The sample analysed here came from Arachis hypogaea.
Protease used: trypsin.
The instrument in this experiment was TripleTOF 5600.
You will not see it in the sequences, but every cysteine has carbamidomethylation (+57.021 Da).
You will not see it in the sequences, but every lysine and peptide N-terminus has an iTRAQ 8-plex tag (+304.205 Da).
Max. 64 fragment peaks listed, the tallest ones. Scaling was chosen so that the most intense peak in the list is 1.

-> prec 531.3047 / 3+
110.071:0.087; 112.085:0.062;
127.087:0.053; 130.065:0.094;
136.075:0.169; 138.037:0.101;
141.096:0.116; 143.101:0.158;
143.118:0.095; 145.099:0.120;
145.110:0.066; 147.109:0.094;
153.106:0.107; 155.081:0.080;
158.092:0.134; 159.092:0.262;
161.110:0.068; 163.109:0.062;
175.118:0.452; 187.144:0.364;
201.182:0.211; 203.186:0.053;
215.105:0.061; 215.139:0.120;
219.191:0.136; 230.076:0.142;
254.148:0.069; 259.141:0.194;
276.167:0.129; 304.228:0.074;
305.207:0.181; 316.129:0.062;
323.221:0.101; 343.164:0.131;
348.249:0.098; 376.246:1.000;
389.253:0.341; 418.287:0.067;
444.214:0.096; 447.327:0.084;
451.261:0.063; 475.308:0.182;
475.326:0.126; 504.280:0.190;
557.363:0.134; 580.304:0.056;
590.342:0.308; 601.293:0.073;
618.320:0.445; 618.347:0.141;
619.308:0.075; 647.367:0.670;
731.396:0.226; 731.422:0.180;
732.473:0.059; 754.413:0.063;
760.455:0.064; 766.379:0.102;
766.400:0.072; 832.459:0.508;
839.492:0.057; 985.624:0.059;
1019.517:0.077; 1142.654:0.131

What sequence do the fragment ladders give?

The neutral mass of the precursor (m/z 531.3047, 3+) is 1590.892 Da.

The y ladder begins at 19.018 (water plus a proton) and is read from the C-terminus:
y1 175.118: +156.100 = R
y2 276.167: +101.049 = T
y3 389.253: +113.086 = L/I
y4 504.280: +115.027 = D
y5 618.320: +114.040 = N
y6 731.396: +113.076 = L/I
y7 832.459: +101.063 = T
Between the last y ion and the whole peptide (MH+): 759.44 = an open gap

b-ion series, N-terminus onward, starting at 1.007 (a proton):
b1 376.246: +375.239 = A with the terminal +304.21
b2 475.326: +99.080 = V
b3 590.342: +115.016 = D
b4 647.367: +57.025 = G
b5 760.455: +113.088 = L/I

With a calculated mass of 1590.888 Da, AVDGITLNDITR is the matched peptide. These steps cannot tell L from I.

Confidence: 99%
Peak annotations: 158.092 -> y1-NH3, 175.118 -> y1, 187.144 -> internal IT-CO, 215.139 -> internal IT, 230.076 -> internal ND, 259.141 -> y2-NH3, 276.167 -> y2, 343.164 -> internal LND, 348.249 -> a1, 376.246 -> b1, 389.253 -> y3, 447.327 -> a2, 475.326 -> b2, 504.280 -> y4, 590.342 -> b3, 601.293 -> y5-NH3, 618.320 -> y5, 647.367 -> b4, 731.396 -> y6, 760.455 -> b5, 832.459 -> y7